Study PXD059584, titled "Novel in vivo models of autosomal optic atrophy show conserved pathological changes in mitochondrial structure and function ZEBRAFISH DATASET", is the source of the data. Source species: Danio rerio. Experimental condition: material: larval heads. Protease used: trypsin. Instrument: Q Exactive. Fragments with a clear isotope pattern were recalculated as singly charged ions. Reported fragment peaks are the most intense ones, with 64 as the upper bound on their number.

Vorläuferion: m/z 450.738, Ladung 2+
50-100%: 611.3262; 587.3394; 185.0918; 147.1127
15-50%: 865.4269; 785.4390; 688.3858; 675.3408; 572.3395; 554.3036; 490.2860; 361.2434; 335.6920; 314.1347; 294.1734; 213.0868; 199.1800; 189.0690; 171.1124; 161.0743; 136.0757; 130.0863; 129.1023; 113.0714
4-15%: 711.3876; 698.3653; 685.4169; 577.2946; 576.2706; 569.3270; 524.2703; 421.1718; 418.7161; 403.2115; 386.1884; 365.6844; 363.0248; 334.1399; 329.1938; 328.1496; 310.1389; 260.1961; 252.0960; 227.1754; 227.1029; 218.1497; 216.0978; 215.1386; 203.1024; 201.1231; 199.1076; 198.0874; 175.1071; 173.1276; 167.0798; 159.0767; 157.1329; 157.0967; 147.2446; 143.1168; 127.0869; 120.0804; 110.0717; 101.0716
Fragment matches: 147.1127: y1 | 260.1961: y2 | 361.2434: y3 | 490.2860: y4 | 587.3394: y5 | 294.1734: y5²⁺ | 688.3858: y6 | 785.4390: y7 | 213.0868: b2 | 314.1347: b3 | 129.1023: y1-H2O | 130.0863: y1-NH3 | 569.3270: y5-H2O | 335.6920: y6-H2O²⁺ | 185.0918: a2 | 171.1124: int. PT-CO | 199.1076: int. PT | 215.1386: int. TL | 227.1029: int. PE | 310.1389: int. TPE-H2O | 328.1496: int. TPE
Shortlist:
- DPTPETLK - high, 99%
Modifications: none; Molecular formula: C39H65N9O15; Intensity explained: 55%; Residues whose order the peaks leave open: none